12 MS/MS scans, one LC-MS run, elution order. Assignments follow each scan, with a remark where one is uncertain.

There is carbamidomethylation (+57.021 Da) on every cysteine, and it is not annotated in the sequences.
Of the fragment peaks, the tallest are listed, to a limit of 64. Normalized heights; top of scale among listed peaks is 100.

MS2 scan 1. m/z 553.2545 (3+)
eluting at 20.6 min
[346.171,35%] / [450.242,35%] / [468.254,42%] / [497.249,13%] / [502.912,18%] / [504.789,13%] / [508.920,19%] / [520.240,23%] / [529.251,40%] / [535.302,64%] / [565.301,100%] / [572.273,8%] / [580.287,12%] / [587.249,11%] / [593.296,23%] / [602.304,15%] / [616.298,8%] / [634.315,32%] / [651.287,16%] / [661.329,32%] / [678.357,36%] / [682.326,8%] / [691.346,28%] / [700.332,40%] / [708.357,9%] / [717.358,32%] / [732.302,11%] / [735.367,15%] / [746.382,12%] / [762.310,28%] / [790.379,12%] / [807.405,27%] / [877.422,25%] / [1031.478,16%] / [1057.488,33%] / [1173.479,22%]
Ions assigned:
468.254,y_4
565.301,y_5 +P
732.302,y_6 +S[Phospho]
1173.479,y_10
587.249,y_10++
651.287,y_11++ +K
450.242,y_4-H2O
634.315,y_6-H3PO4
735.367,y_7-H3PO4
602.304,y_11-H3PO4++
678.357,b_6-H2O
807.405,b_7-H2O
Top hit: ENIKPNETS[Phospho]PSFSK (0.90)
PTMs: phosphorylation on S9
Cleavages seen: 5 of 13
Order taken from the database: E1-I3, P5-T8, S11-K14

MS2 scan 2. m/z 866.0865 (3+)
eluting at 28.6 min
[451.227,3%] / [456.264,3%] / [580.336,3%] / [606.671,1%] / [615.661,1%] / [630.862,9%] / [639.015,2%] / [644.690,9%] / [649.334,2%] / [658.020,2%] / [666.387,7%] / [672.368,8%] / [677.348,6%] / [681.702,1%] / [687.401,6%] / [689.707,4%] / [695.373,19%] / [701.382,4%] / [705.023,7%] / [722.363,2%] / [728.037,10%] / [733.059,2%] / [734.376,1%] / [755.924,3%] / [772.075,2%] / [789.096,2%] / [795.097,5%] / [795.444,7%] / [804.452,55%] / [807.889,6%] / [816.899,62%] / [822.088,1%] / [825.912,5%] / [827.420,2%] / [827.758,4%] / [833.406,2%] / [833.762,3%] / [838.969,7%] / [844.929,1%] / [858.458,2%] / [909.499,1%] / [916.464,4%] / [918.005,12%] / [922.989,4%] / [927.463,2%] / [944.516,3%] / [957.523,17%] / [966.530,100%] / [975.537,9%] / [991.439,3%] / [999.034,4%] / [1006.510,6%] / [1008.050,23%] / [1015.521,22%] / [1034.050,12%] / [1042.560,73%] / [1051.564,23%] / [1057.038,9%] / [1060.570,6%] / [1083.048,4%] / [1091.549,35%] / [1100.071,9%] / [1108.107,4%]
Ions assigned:
456.264,y_4
666.387,y_6 +PL
580.336,y_10++
630.862,y_11++ +T
687.401,y_12++ +L
755.924,y_13++ +H
804.452,y_14++ +P
916.464,y_16++ +GS[Phospho]
1015.521,y_18++ +PT
795.444,y_14-H2O++
838.969,y_15-H3PO4++
918.005,y_17-H3PO4++
966.530,y_18-H3PO4++
1006.510,y_18-H2O++
1057.038,y_19-H3PO4++
Top hit: GQLST[Phospho]PTGS[Phospho]PHLTTVHRPLPPSR (0.90); GQLS[Phospho]TPTGS[Phospho]PHLTTVHRPLPPSR (0.10)
PTMs: phosphorylation on T5 and phosphorylation on S9
Cleavages seen: 9 of 22
Order taken from the database: G1-T5, P6-T7, G8-S9, T14-R17, P18-L19, P20-R23

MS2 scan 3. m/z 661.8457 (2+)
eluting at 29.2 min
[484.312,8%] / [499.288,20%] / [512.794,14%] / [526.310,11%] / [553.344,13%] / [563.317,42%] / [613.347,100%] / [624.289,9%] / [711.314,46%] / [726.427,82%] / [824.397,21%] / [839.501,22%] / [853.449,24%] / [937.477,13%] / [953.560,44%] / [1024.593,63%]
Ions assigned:
624.289,y_5
711.314,y_6 +S
824.397,y_7 +L
937.477,y_8 +L
499.288,b_5
526.310,y_5-H3PO4
613.347,y_6-H3PO4
726.427,y_7-H3PO4
839.501,y_8-H3PO4
953.560,y_9-H3PO4
1024.593,y_10-H3PO4
512.794,y_10-H3PO4++
Top hit: TVANLLSGKS[Phospho]PR (0.98)
PTMs: phosphorylation on S10
Cleavages seen: 4 of 11
Order taken from the database: T1-N4, G8-R12

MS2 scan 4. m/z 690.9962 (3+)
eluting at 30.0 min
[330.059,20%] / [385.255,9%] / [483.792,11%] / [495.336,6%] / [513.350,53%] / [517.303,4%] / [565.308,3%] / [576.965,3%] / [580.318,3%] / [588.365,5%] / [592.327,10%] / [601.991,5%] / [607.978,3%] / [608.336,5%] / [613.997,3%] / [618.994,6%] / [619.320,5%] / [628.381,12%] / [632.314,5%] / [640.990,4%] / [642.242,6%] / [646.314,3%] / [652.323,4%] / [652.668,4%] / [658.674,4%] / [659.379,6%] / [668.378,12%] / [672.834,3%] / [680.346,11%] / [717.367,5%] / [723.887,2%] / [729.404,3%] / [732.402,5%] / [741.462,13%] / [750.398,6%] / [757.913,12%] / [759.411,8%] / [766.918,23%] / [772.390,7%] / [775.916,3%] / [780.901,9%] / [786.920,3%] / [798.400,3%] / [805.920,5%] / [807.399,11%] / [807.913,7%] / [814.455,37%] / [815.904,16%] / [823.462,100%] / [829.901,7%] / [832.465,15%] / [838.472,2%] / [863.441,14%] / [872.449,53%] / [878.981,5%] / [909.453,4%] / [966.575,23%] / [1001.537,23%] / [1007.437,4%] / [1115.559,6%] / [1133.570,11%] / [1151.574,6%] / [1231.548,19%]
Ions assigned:
513.350,y_4
628.381,y_5 +D
741.462,y_6 +L
966.575,y_8 +PQ
483.792,y_8++
1133.570,y_9 +S[Phospho]
717.367,y_12++ +GRS
1115.559,y_9-H2O
680.346,y_11-NH3++
668.378,y_12-H3PO4++
732.402,y_13-H3PO4++
772.390,y_13-H2O++
815.904,y_14-H3PO4++
872.449,y_15-H3PO4++
1007.437,b_9-H3PO4
Top hit: TQLS[Phospho]QGRSS[Phospho]PQLDPLRK (0.80); T[Phospho]QLSQGRSS[Phospho]PQLDPLRK (0.10); TQLS[Phospho]QGRS[Phospho]SPQLDPLRK (0.05)

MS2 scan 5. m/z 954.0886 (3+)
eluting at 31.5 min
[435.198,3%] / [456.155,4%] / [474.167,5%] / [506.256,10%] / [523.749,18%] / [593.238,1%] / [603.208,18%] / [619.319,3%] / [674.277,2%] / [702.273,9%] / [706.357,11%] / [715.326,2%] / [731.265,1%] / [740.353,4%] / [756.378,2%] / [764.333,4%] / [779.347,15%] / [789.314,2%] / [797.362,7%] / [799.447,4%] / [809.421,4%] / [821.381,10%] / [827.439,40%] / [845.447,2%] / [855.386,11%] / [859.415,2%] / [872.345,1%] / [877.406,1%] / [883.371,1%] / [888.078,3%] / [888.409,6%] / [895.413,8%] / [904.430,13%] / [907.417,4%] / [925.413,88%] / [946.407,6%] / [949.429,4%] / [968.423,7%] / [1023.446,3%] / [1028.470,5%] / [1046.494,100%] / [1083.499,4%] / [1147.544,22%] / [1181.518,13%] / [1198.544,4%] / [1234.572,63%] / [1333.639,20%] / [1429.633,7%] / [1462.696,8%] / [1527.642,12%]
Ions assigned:
435.198,y_3 +QCK
619.319,y_5 +LA
706.357,y_6 +S
821.381,y_7 +D
949.429,y_8 +Q
1046.494,y_9 +P
523.749,y_9++
1147.544,y_10 +T
1234.572,y_11 +S
1333.639,y_12 +V
1462.696,y_13 +E
968.423,y_17++
797.362,b_7
925.413,b_8 +Q
1028.470,y_9-H2O
1023.446,y_18-H2O++
593.238,b_5-H2O
779.347,b_7-H2O
827.439,b_8-H3PO4
907.417,b_8-H2O
1429.633,b_13-H3PO4
715.326,b_13-H3PO4++
474.167,int. PCSE
603.208,int. PCSEE
702.273,int. PCSEEV
Top hit: RIS[Phospho]SSSVQPCSEEVSTPQDSLAQCK (0.35); RISS[Phospho]SSVQPCSEEVSTPQDSLAQCK (0.25); RISSS[Phospho]SVQPCSEEVSTPQDSLAQCK (0.25); RISSSS[Phospho]VQPCSEEVSTPQDSLAQCK (0.10)

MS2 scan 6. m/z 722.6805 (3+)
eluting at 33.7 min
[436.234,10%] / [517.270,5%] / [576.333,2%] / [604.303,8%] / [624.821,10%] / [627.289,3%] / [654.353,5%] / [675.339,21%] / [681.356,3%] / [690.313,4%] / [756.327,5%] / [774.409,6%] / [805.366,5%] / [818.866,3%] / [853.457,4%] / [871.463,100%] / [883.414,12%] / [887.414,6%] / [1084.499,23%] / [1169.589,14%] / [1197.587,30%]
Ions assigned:
517.270,y_5
604.303,y_6 +S
675.339,y_7 +A
774.409,y_8 +V
871.463,y_9 +P
436.234,y_9++
853.457,y_9-H2O
627.289,b_6-H3PO4
756.327,b_7-H3PO4
1084.499,b_11-H3PO4
1197.587,b_12-H3PO4
Top hit: S[Phospho]SRGQEEISGALPVASPASSR (0.40); SS[Phospho]RGQEEISGALPVASPASSR (0.30); SSRGQEEIS[Phospho]GALPVASPASSR (0.20)

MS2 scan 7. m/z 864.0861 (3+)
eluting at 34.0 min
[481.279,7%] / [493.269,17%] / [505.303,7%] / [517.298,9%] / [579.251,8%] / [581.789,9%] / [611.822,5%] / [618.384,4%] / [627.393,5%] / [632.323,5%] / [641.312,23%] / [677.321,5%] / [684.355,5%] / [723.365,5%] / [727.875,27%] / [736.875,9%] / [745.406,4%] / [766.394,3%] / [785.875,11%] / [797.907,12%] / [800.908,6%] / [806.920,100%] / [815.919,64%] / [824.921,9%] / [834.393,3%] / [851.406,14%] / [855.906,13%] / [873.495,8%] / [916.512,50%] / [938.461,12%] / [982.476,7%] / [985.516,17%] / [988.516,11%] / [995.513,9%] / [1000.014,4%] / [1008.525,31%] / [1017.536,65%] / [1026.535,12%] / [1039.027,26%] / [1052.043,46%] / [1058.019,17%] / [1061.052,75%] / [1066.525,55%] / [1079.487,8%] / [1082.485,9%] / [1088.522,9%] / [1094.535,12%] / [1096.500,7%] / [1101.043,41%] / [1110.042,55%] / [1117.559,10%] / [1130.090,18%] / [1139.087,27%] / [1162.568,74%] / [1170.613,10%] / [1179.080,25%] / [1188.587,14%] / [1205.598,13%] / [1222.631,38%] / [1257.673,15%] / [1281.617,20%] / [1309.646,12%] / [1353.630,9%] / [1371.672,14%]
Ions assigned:
505.303,y_5
618.384,y_6 +L
916.512,y_9 +PSN
1281.617,y_12 +PTS[Phospho]
641.312,y_12++
982.476,y_19++
1066.525,y_21++ +PA
1110.042,y_22++ +S
1309.646,b_14
985.516,y_10-H3PO4
493.269,y_10-H3PO4++
1017.536,y_21-H3PO4++
1058.019,y_21-NH3++
1061.052,y_22-H3PO4++
1101.043,y_22-H2O++
1139.087,y_24-H3PO4++
1179.080,y_24-H2O++
1088.522,b_23-H3PO4++
Top hit: NTGVSPASRPSPGTPTS[Phospho]PSNLTSGLK (0.85); anything else (0.15)
PTMs: phosphorylation on S17
Cleavages seen: 7 of 25
Order taken from the database: N1-V4, P6-A7, S8-T14, P15-S17, P18-N20, T22-K26

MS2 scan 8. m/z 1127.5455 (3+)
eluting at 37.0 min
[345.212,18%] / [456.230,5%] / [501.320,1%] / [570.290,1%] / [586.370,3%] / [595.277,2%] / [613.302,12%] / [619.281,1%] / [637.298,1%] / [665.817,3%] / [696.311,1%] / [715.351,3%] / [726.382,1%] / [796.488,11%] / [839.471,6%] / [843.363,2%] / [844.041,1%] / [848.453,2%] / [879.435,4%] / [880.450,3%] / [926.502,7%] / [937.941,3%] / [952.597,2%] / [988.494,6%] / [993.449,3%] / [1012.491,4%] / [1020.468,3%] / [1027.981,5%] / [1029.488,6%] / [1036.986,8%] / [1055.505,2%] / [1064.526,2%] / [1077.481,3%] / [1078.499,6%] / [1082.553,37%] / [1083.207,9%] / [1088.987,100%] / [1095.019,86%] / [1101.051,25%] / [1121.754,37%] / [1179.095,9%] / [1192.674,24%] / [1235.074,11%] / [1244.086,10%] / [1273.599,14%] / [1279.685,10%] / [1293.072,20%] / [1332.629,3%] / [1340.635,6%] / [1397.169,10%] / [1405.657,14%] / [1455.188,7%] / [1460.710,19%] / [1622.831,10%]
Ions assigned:
345.212,y_3 +PTK
796.488,y_7
1192.674,y_12
1279.685,y_13 +S
1622.831,y_17
880.450,y_18++ +H
1101.051,y_22++
613.302,b_7
726.382,b_8 +L
839.471,b_9 +L
926.502,b_10 +S
1293.072,b_27++
1179.095,y_24-H3PO4++
1082.553,b_12-H3PO4
1244.086,b_27-H3PO4++
Top hit: RGAAAADLLSSS[Phospho]PESQHGGTQSPGGGQPLLQPTK (0.75); RGAAAADLLSS[Phospho]SPESQHGGTQSPGGGQPLLQPTK (0.10); anything else (0.15)

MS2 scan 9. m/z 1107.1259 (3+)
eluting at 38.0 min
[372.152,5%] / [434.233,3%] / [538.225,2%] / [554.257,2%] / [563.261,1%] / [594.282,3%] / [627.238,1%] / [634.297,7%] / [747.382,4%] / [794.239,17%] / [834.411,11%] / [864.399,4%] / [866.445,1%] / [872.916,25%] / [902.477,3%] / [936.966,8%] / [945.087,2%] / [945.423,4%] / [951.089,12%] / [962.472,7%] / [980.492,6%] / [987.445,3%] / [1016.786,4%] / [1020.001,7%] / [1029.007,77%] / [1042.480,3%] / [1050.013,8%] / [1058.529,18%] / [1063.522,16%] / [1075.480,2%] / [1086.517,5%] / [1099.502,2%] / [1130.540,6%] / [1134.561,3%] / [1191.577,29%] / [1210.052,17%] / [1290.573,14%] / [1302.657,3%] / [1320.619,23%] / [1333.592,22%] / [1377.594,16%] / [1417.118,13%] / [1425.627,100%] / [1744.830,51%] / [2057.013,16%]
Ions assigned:
563.261,y_4
634.297,y_5 +A
747.382,y_6 +L
834.411,y_7 +S
962.472,y_8 +Q
1063.522,y_9 +T
1134.561,y_10 +A
1191.577,y_11 +G
1320.619,y_12 +E
1744.830,y_17
872.916,y_17++
936.966,y_18++ +K
980.492,y_19++ +S
2057.013,y_20 +P
1029.007,y_20++
1086.517,y_21++ +D
1210.052,y_23++ +CS
1333.592,y_25++ +SC
1425.627,y_27++ +PS
864.399,y_17-NH3++
1020.001,y_20-H2O++
1417.118,y_27-NH3++
372.152,b_4-H3PO4
554.257,int. PGGNVE
Top hit: SS[Phospho]SQPSSCCSDPSKPGGNVEGATQSLAEQMR (0.40); S[Phospho]SSQPSSCCSDPSKPGGNVEGATQSLAEQMR (0.30); SSS[Phospho]QPSSCCSDPSKPGGNVEGATQSLAEQMR (0.25)

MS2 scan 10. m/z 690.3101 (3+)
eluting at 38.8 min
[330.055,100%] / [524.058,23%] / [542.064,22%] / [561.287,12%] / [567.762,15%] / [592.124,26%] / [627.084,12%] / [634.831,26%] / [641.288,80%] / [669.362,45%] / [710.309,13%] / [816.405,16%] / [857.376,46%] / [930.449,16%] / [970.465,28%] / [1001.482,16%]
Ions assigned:
669.362,y_7
816.405,y_8 +M[Oxidation]
930.449,y_9 +N
1001.482,y_10 +A
710.309,b_8-H3PO4
857.376,b_9-H3PO4
970.465,b_10-H3PO4
Top hit: S[Phospho]PTGPSNSFLANM[Oxidation]GGTVAHK (0.60); SPTGPS[Phospho]NSFLANM[Oxidation]GGTVAHK (0.10); SPTGPSNS[Phospho]FLANM[Oxidation]GGTVAHK (0.10); SPT[Phospho]GPSNSFLANM[Oxidation]GGTVAHK (0.10)

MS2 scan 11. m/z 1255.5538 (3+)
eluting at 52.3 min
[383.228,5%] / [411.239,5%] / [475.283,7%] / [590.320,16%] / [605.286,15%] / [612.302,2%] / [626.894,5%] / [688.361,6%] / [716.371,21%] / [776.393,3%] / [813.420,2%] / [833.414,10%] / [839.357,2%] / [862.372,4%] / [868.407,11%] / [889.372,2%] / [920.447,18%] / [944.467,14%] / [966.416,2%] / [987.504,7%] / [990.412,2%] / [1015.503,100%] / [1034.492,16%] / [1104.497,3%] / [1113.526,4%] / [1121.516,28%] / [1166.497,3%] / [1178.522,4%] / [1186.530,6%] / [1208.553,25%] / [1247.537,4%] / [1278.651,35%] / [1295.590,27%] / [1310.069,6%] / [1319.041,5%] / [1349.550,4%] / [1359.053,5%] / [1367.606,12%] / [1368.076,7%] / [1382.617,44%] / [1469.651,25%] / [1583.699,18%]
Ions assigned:
475.283,y_4
590.320,y_5 +D
776.393,y_6 +W
833.414,y_7 +G
920.447,y_8 +S
1034.492,y_9 +N
1121.516,y_10 +S
1208.553,y_11 +S
1295.590,y_12 +S
1382.617,y_13 +S
1469.651,y_14 +S
1583.699,y_15 +N
1104.497,y_10-NH3
716.371,b_7-NH3
813.420,b_8-NH3
944.467,b_9-NH3
1015.503,b_10-NH3
605.286,int. PAHPMA
Top hit: QSLVPAHPMAPPS[Phospho]PSTTSSNNNSSSSSNSGWDQLSK (0.55); QSLVPAHPMAPPSPSTTS[Phospho]SNNNSSSSSNSGWDQLSK (0.10); QSLVPAHPMAPPSPSTTSS[Phospho]NNNSSSSSNSGWDQLSK (0.10); QSLVPAHPMAPPSPS[Phospho]TTSSNNNSSSSSNSGWDQLSK (0.05); anything else (0.20)

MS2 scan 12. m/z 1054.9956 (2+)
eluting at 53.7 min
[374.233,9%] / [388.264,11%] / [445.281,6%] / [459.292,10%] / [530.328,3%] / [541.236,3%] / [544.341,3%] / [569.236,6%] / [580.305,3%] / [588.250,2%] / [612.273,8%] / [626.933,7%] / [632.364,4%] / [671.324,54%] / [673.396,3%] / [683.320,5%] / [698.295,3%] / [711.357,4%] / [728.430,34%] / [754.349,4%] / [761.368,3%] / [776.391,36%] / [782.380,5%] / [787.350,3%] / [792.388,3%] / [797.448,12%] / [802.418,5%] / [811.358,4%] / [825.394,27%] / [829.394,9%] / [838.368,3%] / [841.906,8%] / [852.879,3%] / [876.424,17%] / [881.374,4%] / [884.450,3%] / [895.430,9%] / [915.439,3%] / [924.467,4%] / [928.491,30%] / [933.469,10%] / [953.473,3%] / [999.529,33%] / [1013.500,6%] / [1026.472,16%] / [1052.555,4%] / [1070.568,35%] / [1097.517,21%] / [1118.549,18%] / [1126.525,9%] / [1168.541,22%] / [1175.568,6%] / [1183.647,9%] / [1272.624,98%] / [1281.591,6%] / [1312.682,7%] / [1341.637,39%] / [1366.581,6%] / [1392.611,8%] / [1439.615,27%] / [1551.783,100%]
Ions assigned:
374.233,y_4
445.281,y_5 +A
544.341,y_6 +V
673.396,y_7 +E
802.418,y_8 +E
933.469,y_9 +M
1118.549,y_11 +GQ
1175.568,y_12 +G
1272.624,y_13 +P
1439.615,y_14 +S[Phospho]
825.394,y_16++ +PL
1341.637,y_14-H3PO4
671.324,y_14-H3PO4++
1551.783,y_16-H3PO4
776.391,y_16-H3PO4++
841.906,y_17-H3PO4++
Top hit: VAASMPLS[Phospho]PGGQMEEVAGAVK (0.99)
PTMs: phosphorylation on S8
Cleavages seen: 11 of 20
Order taken from the database: V1-M5, P6-L7, G11-Q12, G18-K21

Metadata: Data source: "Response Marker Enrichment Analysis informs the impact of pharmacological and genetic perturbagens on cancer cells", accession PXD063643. Organism(s): Homo sapiens. The sample: strain: P31/FUJ; material: acute myeloid leukaemia cell line cells; health: acute myeloid leukaemia; treatment: cytarabine; dose: 2 µM; time: 2 h; extract: phosphopeptide enrichment (TiO2). Proteolysis was carried out with trypsin. Source instrument: Q Exactive.